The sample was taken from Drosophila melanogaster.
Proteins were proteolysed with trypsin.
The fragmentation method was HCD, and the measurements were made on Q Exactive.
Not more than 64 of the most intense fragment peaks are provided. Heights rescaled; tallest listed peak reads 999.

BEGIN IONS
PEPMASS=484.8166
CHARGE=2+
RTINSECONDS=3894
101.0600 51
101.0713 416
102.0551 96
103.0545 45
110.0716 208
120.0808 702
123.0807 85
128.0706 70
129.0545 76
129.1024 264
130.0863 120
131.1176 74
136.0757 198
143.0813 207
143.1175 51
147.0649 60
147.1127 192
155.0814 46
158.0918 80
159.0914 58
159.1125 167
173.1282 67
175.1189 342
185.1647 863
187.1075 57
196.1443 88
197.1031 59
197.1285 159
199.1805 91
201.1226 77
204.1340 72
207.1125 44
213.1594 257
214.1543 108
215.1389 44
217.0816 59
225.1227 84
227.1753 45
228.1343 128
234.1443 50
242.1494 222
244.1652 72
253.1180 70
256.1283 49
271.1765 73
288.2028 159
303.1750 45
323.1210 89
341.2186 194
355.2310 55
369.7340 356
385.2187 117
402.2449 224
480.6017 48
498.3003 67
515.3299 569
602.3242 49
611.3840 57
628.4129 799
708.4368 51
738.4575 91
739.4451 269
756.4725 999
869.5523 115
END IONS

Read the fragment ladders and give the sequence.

The precursor sits at m/z 484.8166 with charge 2+, so the neutral mass is 967.619 Da.

Reading the y ions from the C-terminus, with water plus a proton (19.018) as the start:
y1 175.1189: +156.1011 = R
y2 288.2028: +113.0839 = L/I
y3 402.2449: +114.0421 = N
y4 515.3299: +113.0850 = L/I
y5 628.4129: +113.0830 = L/I
y6 756.4725: +128.0596 = Q
y7 869.5523: +113.0798 = L/I
Step from the last y ion to MH+: 99.07 = V

The b-ion series, read from the N-terminus, with a start of 1.007 (one proton):
b2 213.1594: +212.1521 = a gap that may be L/I + V (this step gives no order)
b3 341.2186: +128.0592 = Q

Assigned peptide VLQILNLR, theoretical mass 967.618 Da. Telling L from I takes more than these masses.

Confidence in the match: confident, 99%
Ions assigned:
mz,ion
101.0713,Q immonium
158.0918,y1-NH3
175.1189,y1
185.1647,a2
199.1805,internal IL-CO
213.1594,b2
214.1543,internal LQ-CO
227.1753,internal IL
228.1343,internal LN
242.1494,internal LQ
271.1765,y2-NH3
288.2028,y2
341.2186,b3
355.2310,internal LQI
385.2187,y3-NH3
402.2449,y3
498.3003,y4-NH3
515.3299,y4
611.3840,y5-NH3
628.4129,y5
739.4451,y6-NH3
756.4725,y6
869.5523,y7